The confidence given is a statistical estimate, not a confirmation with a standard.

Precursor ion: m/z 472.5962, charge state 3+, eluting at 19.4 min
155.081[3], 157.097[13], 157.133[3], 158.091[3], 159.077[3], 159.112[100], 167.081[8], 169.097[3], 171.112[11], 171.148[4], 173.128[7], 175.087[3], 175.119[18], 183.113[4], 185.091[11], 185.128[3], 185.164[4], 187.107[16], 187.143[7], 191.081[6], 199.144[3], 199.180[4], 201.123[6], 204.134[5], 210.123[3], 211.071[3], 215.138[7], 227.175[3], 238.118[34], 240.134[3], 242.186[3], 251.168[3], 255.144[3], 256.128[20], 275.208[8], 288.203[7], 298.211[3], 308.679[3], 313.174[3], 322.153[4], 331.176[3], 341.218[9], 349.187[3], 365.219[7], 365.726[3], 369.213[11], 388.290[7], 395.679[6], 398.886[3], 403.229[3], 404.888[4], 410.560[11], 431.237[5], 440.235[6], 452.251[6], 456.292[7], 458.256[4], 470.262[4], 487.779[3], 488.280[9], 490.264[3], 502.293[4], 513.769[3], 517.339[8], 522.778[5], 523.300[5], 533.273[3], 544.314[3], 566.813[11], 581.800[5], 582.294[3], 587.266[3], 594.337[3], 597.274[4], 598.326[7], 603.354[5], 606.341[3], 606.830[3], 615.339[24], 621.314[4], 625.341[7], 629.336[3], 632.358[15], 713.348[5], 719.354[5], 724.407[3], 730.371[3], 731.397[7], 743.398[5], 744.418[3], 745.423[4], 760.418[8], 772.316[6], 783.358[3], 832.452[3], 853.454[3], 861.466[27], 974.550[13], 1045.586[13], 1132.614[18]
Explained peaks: {"159.11": "a2", "238.12": "int PSA-H2O", "861.47": "y7", "615.34": "y11²⁺", "256.13": "int PSA", "1132.61": "y10", "187.11": "b2", "632.36": "y5", "157.10": "int PS-CO", "974.55": "y8", "1045.59": "y9", "410.56": "y11³⁺", "566.81": "y10²⁺", "369.21": "int PSAL", "185.09": "int PS", "167.08": "int PS-H2O", "517.34": "y4", "275.21": "y2", "760.42": "y6", "187.14": "int LT-CO", "388.29": "y3", "215.14": "int LT", "431.24": "y7²⁺", "523.30": "y9²⁺", "743.40": "y6-NH3", "470.26": "int PSALT", "157.13": "int AL-CO", "487.78": "y8²⁺", "185.13": "int AL", "606.34": "y11-H2O²⁺", "169.10": "b2-H2O", "242.19": "int LK", "159.08": "int SA", "606.83": "y11-NH3²⁺"}
Matches:
* SVPSALTQDELKK (prob. 0.99)
Theoretical neutral mass: 1414.7668 Da
Precursor error: +0.0 ppm
Explained intensity: 59%
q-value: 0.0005
Residues whose order the peaks leave open: S1-V2

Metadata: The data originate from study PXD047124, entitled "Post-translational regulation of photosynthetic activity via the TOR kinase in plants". Species sampled: Nicotiana benthamiana. The sample: material: leaf; treatment: biotin labelling; time: 30 min; extract: streptavidin enrichment of biotinylated proteins. The sample was digested using trypsin. These are HCD spectra acquired on Q Exactive.